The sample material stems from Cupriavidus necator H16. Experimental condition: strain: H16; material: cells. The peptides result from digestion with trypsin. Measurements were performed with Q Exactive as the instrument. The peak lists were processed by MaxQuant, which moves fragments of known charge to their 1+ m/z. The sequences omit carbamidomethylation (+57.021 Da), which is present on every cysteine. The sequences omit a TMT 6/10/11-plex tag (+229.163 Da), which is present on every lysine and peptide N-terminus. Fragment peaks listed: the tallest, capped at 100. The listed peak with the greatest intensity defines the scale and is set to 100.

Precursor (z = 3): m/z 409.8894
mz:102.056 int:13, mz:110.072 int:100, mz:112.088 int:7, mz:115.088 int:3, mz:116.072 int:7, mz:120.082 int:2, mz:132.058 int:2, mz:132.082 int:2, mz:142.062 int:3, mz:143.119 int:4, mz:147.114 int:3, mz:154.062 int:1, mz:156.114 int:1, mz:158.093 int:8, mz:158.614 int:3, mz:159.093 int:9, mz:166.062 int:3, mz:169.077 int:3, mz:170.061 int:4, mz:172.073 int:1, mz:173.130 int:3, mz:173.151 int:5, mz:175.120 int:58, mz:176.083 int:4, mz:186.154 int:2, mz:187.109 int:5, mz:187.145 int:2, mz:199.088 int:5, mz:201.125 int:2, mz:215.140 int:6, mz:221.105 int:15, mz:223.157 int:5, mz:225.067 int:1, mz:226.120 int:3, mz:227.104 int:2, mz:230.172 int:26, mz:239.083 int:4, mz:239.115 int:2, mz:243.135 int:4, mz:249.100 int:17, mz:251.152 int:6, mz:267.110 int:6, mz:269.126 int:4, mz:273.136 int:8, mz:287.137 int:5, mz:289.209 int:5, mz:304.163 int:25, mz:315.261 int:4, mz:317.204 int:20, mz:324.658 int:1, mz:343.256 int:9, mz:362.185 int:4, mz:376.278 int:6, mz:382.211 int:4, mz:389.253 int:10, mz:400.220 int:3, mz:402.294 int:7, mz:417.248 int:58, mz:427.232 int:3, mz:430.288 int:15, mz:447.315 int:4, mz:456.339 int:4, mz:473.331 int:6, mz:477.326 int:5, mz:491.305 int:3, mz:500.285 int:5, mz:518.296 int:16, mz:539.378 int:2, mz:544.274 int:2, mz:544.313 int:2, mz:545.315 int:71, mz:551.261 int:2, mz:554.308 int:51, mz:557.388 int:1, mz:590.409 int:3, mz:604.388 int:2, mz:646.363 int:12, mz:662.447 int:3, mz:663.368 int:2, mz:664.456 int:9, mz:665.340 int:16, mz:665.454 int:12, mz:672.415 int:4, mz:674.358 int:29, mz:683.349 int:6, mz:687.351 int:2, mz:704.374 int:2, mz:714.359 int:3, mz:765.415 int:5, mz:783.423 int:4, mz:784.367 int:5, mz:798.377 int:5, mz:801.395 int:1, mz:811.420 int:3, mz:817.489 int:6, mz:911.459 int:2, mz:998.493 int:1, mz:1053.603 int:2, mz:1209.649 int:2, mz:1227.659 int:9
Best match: SLDEHLER
Estimated confidence: 99%
Mods: only the fixed ones; Chemical formula: C49[13C]4H87N14[15N]O18; Calculated monoisotopic mass: 1226.6458 Da; Backbone bonds with an ion: 7 of 7; Source protein: Beta protein (H16_A0011, Q0KFQ8); Protein positions: 99-106; Precursor neutral mass: 1226.646 Da
Explained peaks: y1+ = 175.120 | y2+ = 304.163 | y3+ = 417.248 | y4+ = 554.308 | y5+ = 683.349 | y6+ = 798.377 | y7+ = 911.459 | b1+ = 317.204 | b2+ = 430.288 | b3+ = 545.315 | b4+ = 674.358 | b5+ = 811.420 | y1-NH3+ = 158.093 | y2-NH3+ = 287.137 | y3-NH3+ = 400.220 | y5-H2O+ = 665.340 | a1+ = 289.209 | a2+ = 402.294 | a4+ = 646.363 | a5+ = 783.423 | parent+ = 1227.659 | LE-CO internal = 215.140 | HL-CO internal = 223.157 | EH-CO internal = 239.115 | LE internal = 243.135 | EH-H2O internal = 249.100 | HL internal = 251.152 | EH internal = 267.110 | imm E = 102.056 | imm H = 110.072 | imm R-NH3 = 112.088 | tag ion = 230.172